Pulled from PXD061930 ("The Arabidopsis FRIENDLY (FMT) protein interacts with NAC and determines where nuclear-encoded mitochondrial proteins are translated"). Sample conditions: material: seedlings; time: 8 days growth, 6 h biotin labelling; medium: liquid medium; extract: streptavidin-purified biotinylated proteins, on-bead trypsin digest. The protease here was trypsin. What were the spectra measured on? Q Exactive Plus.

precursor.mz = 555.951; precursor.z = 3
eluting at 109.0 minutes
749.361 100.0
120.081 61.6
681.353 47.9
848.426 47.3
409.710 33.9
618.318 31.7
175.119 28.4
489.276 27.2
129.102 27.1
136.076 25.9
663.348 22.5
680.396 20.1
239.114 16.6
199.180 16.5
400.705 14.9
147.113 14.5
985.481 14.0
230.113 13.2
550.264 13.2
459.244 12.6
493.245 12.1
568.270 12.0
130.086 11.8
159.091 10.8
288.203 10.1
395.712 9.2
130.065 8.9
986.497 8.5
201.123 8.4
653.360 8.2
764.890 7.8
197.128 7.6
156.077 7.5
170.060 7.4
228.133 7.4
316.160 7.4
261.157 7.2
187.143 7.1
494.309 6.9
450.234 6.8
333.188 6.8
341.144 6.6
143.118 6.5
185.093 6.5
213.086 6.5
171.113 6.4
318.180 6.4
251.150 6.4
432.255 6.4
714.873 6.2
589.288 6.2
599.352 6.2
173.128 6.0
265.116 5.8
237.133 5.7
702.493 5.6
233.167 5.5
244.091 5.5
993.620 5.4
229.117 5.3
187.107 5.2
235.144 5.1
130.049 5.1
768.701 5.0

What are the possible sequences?
#1 HTDTLLHVMEGVSAR (99%)

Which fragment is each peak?
y1 = 175.119, internal-VS = 187.107, internal-HV = 237.133, b2 = 239.114, internal-LH = 251.150, y3-NH3 = 316.160, y3 = 333.188, b7-H2O 2+ = 400.705, b7 2+ = 409.710, y4 = 432.255, b8-H2O 2+ = 450.234, b8 2+ = 459.244, y5 = 489.276, y9 2+ = 493.245, b5-H2O = 550.264, b5 = 568.270, b10 2+ = 589.288, y6 = 618.318, a6 = 653.360, b6-H2O = 663.348, b6 = 681.353, y7 = 749.361, y14 2+ = 764.890, y8 = 848.426, y9 = 985.481

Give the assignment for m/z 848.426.
m/z 848.426 corresponds to y8, i.e. the last 8 residues (VMEGVSAR), charge 1+.